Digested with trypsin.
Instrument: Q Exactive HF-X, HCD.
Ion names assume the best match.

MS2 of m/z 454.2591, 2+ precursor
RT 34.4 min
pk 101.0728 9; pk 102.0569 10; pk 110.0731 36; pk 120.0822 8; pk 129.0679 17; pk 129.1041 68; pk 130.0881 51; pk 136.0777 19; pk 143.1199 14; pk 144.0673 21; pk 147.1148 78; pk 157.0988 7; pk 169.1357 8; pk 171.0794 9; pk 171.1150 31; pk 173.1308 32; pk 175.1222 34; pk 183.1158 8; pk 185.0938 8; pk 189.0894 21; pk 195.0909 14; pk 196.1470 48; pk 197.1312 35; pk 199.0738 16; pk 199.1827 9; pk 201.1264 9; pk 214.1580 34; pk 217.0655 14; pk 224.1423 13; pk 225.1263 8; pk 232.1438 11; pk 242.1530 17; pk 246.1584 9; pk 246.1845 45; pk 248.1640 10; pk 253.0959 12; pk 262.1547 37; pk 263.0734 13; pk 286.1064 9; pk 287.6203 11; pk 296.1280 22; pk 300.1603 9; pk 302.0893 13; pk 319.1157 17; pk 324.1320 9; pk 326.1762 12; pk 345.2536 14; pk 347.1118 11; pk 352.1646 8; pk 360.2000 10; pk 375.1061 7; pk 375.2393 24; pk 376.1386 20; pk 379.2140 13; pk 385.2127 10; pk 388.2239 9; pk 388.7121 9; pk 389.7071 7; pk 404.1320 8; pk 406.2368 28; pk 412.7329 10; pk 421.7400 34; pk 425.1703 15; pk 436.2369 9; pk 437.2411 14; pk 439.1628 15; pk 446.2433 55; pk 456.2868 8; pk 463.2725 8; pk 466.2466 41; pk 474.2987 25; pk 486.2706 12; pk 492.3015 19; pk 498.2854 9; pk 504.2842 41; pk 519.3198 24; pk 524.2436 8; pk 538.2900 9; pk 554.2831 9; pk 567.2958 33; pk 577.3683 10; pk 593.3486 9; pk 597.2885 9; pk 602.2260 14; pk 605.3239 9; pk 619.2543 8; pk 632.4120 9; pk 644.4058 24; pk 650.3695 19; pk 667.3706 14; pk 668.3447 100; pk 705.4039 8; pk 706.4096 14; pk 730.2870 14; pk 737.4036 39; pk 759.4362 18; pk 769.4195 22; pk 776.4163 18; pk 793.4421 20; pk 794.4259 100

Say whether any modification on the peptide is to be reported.
No reportable modification.

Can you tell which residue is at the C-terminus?
Arginine, i.e. R.

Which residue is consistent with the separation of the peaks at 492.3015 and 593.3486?
Gap of 101.0471 observed, consistent with residue mass 101.0477 for threonine (T).

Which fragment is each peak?
y1 +R = 175.1222; y2 +A = 246.1584; y4 +FV = 492.3015; y5 +T = 593.3486; y6 +G = 650.3695; y7 +S = 737.4036; y8 +G = 794.4259; b2 +IG = 171.1150; y7-H2O(2+) = 360.2000; y8-H2O = 776.4163; y8-H2O(2+) = 388.7121; a2 = 143.1199; immonium F = 120.0822

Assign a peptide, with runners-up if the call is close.
1. IGSGTFVAR (0.99)
Another precursor seems to contribute: GHEDYQIIGTTK (3+, m/z 454.57): y1 = 147.1148; b2 = 195.0909; y2 = 248.1640; b3 = 324.1320; y4 = 406.2368; b4 = 439.1628; y5 = 519.3198; b5 = 602.2260; b6 = 730.2870